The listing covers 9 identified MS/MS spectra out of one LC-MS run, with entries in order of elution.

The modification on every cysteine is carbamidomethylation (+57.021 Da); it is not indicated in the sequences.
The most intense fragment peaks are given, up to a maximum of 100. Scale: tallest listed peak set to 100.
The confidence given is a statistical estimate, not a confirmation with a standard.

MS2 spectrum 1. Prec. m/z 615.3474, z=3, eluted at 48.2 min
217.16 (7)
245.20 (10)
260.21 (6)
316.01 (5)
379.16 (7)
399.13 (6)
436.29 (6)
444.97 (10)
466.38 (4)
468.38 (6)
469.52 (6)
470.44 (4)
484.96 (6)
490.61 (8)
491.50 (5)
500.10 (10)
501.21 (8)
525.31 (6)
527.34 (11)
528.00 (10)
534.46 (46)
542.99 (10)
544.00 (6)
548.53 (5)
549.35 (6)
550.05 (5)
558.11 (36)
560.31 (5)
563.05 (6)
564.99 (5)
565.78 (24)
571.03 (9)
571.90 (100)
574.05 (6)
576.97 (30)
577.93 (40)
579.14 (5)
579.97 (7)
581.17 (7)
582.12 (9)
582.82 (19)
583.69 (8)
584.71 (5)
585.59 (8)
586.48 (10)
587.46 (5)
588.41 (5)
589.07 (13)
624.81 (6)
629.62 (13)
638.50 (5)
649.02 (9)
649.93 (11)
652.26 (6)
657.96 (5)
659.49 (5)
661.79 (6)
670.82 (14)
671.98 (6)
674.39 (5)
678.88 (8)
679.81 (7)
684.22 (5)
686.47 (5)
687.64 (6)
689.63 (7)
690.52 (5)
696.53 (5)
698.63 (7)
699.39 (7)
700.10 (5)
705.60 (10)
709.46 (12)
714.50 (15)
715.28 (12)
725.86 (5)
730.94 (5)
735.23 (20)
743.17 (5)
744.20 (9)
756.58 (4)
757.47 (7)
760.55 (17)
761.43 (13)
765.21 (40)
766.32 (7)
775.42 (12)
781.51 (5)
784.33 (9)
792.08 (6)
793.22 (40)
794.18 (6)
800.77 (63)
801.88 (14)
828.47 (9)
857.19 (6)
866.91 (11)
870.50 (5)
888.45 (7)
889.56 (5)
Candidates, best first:
#1 DEATAKVIKKYEAHKI [99%]
Matched peaks:
245.20	b2
260.21	y2
444.97	y7^2
468.38	y4
542.99	b10^2
565.78	y9^2 or b15-H2O^3
571.90	b15^3
576.97	y15^3
705.60	y12-H2O^2
714.50	y12^2
760.55	y6
765.21	y13^2
793.22	b14^2
800.77	y14^2
828.47	b8
888.45	y7
889.56	y7 M+1

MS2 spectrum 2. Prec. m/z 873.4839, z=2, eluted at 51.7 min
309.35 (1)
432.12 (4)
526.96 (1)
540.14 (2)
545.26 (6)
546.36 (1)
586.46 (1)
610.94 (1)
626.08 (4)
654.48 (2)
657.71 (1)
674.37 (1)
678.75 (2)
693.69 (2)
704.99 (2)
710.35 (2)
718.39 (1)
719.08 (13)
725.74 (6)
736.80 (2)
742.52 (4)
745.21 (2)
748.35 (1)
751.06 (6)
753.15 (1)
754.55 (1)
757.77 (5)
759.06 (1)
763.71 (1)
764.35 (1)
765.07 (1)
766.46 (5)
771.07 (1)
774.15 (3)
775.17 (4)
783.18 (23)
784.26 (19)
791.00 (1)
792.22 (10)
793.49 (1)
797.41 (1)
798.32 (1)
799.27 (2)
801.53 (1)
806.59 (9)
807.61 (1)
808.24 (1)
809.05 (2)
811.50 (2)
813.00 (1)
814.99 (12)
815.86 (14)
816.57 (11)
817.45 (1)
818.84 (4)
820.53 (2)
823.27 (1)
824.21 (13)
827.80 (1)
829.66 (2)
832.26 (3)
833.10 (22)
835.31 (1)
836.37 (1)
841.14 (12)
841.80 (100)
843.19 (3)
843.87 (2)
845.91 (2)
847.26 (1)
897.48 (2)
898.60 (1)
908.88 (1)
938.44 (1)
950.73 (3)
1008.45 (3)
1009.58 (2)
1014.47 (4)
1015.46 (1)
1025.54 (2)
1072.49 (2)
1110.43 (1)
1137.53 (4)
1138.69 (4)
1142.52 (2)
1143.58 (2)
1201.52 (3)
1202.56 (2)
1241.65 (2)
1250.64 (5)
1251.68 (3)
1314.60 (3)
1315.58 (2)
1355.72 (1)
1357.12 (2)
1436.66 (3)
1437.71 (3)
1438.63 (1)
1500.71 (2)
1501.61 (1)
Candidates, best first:
#1 DM(+15.99)KNVKRLAEIGEKV [99%]
Matched peaks:
432.12	y4
545.26	y5
546.36	y5 M+1
814.99	b14^2
815.86	y14^2
1014.47	y9
1015.46	y9 M+1
1201.52	b10
1202.56	b10 M+1
1314.60	b11
1315.58	b11 M+1

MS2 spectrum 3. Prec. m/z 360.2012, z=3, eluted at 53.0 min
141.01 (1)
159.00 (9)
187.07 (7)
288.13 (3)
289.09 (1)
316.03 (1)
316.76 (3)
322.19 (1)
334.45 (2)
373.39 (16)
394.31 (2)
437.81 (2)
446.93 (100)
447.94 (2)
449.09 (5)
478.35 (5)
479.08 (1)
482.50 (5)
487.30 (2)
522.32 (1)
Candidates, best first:
#1 DAFIRKEIS [99%]
Matched peaks:
159.00	a2
187.07	b2
316.76	y5^2
373.39	y6^2
446.93	y7^2
478.35	b8-H2O^2
482.50	y8^2
487.30	b8^2

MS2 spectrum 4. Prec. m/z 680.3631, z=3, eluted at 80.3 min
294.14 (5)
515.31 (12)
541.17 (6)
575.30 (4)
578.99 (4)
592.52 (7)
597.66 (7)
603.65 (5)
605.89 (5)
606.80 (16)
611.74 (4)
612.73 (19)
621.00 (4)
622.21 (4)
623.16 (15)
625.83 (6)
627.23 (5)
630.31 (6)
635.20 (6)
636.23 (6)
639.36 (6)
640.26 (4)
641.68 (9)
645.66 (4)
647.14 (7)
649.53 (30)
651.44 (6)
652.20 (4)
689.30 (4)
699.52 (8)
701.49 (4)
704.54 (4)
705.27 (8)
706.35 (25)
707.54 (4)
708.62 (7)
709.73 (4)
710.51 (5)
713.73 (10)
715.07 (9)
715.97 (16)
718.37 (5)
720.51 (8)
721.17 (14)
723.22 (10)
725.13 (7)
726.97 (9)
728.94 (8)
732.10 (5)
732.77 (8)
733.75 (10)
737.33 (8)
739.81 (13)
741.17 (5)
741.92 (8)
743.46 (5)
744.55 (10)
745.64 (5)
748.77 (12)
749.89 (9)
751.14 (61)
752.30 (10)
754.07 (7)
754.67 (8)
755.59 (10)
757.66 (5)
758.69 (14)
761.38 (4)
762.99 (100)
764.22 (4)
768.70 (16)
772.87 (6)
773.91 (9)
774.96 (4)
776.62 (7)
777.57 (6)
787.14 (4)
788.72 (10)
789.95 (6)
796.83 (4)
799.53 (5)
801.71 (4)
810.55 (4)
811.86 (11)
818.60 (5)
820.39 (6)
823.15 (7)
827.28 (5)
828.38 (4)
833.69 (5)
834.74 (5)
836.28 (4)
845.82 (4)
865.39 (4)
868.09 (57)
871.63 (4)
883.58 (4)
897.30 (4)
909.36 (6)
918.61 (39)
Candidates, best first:
#1 DVQKQEVREAVELPLTQG [99%]
Matched peaks:
515.31	y5
606.80	y11^2
706.35	b12^2
721.17	y13^2
762.99	b13^2
811.86	b14^2
868.09	b15^2
918.61	b16^2

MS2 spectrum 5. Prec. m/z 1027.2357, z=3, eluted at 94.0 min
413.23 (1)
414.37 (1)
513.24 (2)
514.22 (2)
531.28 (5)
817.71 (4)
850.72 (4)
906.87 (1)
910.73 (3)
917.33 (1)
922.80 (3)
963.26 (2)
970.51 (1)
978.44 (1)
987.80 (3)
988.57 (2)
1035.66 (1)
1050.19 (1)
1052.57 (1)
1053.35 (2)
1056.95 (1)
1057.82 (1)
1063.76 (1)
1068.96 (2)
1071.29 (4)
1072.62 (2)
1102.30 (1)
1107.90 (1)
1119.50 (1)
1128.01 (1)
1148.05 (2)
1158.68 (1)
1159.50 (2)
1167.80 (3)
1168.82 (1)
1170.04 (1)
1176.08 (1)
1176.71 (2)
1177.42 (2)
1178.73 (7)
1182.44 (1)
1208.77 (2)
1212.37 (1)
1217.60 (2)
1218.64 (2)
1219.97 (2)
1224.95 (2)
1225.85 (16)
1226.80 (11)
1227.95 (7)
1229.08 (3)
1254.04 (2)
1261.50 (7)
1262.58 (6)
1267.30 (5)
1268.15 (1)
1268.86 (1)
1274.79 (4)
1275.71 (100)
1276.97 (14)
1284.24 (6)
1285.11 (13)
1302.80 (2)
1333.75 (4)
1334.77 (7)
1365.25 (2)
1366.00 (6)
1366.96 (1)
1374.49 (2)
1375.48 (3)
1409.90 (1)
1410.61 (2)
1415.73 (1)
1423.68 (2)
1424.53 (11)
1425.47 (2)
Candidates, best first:
#1 DANLVIVSNAKNYRREPTVPLVVPTVNT [90%]
Matched peaks:
514.22	y5-NH3
531.28	y5
1071.29	b19^2
1225.85	b22^2
1284.24	y23^2
1333.75	y24^2
1365.25	b25-H2O^2
1374.49	b25^2

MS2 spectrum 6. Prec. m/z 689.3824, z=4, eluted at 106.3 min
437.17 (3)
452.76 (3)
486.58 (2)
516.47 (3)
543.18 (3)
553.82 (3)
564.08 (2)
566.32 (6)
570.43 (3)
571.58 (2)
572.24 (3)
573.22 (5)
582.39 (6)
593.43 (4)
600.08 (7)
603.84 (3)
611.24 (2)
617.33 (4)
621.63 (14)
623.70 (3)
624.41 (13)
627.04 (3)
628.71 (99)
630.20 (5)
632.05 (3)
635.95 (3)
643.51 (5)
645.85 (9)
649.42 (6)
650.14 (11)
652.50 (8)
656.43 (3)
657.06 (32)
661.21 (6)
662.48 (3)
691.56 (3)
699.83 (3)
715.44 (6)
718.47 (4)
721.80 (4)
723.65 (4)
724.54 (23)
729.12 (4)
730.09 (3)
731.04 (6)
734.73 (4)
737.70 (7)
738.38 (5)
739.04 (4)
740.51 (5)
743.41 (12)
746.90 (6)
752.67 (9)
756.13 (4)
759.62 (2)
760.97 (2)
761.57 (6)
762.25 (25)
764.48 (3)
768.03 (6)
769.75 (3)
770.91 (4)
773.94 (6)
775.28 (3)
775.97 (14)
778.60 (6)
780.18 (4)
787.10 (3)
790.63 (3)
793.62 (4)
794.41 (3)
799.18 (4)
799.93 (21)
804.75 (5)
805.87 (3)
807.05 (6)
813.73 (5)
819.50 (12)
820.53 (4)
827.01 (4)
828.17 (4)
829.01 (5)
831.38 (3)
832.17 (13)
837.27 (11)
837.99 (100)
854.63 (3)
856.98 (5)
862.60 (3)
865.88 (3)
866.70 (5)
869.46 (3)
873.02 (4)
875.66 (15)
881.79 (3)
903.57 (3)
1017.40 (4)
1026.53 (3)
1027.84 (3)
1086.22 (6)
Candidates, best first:
#1 DALHEHAEKLNLIATYGRHLLNLI [99%]
Matched peaks:
437.17	b4
566.32	b5
819.50	y21^3

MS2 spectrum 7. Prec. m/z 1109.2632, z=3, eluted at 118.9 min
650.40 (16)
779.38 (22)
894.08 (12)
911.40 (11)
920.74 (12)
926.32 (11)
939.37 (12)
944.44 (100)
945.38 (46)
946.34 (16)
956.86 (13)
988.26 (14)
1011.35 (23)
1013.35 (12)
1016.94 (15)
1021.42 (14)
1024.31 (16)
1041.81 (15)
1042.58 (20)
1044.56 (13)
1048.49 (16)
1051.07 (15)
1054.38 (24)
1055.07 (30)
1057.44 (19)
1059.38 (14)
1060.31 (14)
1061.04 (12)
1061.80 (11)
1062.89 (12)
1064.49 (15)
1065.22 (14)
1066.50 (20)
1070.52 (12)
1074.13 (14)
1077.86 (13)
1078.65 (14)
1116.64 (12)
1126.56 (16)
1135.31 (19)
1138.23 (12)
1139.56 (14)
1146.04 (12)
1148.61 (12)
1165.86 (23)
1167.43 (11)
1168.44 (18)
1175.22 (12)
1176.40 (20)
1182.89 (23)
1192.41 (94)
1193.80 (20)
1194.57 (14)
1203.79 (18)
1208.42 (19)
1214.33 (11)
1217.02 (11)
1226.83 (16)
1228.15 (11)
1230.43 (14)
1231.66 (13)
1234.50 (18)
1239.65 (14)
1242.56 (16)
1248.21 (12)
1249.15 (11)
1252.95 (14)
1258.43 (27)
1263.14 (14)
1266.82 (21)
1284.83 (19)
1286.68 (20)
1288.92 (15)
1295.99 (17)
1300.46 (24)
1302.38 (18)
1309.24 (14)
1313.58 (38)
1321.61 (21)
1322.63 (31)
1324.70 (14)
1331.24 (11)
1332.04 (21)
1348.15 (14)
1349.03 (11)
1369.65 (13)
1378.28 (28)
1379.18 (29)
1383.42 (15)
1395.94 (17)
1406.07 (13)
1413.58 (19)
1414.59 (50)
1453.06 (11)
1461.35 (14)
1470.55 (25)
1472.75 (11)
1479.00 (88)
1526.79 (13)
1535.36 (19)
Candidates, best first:
#1 (+42.01)-SKLEALQVFLLEKLNEKNEIPNTSHLEF [90%]
Matched peaks:
911.40	b8
944.44	y8
945.38	y8 M+1
1057.44	y9
1208.42	y20^2
1284.83	b11
1378.28	y23^2

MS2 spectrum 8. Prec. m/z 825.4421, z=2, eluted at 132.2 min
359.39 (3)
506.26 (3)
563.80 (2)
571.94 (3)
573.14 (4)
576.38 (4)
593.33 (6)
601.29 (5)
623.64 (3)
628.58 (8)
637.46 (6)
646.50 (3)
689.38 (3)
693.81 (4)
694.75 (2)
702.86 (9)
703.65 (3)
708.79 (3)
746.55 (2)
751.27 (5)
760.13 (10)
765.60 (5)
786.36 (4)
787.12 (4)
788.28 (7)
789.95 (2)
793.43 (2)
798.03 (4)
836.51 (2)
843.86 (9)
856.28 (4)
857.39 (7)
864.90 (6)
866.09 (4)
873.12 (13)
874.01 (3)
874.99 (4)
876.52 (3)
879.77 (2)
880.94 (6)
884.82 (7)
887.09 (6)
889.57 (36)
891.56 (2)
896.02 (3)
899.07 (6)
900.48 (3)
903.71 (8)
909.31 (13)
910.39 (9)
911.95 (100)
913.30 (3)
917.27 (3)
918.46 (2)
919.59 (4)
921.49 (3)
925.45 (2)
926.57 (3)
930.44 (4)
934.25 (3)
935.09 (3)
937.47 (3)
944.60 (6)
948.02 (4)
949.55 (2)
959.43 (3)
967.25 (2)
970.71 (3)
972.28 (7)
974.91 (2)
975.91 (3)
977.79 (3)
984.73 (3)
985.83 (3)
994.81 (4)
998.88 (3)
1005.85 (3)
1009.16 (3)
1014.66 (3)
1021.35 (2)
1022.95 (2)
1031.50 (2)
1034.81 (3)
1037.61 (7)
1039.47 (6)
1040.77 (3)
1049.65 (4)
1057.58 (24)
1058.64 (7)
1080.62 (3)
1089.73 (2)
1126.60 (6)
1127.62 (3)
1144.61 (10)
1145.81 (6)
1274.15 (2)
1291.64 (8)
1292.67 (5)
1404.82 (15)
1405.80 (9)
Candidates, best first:
#1 DAVDSLKQSLSFINL [99%]
Matched peaks:
506.26	y4
593.33	y5
601.29	b6
689.38	y6-NH3
702.86	b13^2
760.13	b14^2
793.43	y7
857.39	b8
921.49	y8
1039.47	b10-H2O
1049.65	y9
1057.58	b10
1058.64	b10 M+1
1126.60	b11-H2O
1144.61	b11
1291.64	b12
1292.67	b12 M+1
1404.82	b13
1405.80	b13 M+1

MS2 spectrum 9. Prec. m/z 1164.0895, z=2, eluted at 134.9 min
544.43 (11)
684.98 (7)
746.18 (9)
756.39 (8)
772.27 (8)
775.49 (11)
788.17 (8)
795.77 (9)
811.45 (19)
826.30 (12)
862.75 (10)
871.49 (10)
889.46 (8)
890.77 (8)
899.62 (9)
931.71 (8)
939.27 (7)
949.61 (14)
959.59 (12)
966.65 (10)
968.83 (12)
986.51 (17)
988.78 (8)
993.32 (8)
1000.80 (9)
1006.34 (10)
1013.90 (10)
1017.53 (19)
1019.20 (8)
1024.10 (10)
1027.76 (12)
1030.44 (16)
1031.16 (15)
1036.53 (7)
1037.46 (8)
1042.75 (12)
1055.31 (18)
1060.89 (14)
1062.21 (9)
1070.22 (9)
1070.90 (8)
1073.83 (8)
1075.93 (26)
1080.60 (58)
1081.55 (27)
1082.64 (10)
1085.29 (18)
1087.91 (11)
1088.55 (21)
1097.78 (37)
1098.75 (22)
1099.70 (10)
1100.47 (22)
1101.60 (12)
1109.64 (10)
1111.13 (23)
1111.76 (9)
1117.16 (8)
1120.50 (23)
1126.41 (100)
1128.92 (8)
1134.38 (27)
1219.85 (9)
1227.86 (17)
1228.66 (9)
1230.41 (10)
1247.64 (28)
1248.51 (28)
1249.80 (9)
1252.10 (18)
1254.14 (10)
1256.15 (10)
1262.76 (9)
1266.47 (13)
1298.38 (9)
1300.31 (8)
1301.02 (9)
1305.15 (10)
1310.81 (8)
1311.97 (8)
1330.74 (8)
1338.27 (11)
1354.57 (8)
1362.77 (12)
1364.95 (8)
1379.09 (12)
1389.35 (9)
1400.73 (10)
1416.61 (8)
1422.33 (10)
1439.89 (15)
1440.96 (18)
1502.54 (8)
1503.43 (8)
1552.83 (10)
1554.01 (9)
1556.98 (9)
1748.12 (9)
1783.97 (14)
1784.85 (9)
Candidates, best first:
#1 DVTEIDVEQAFPLLNVPDAEL [90%]
Matched peaks:
544.43	y5
772.27	b7
1080.60	y10
1081.55	y10 M+1
1100.47	b10
1101.60	b10 M+1
1247.64	b11
1552.83	b14-H2O
1554.01	b14-H2O M+1
1783.97	b16
1784.85	b16 M+1

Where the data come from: The sample is from Schizosaccharomyces pombe OY26. The study compares proteases alternative to trypsin (elastase, AspN, GluC, chymotrypsin, proteinase K), alone or in sequential digestion with trypsin, for protein identification and sequence coverage in fission yeast whole cell lysates. The runs deposited here are replicate digests of one lysate with AspN or GluC. The sample: strain: oy26; material: whole cell lysate; extract: in-gel digest with AspN. Proteins were digested with Asp-N. For these measurements the instrument was LTQ Orbitrap Elite and fragmentation was done by CID. Expect fragment mass errors of up to 0.5 m/z.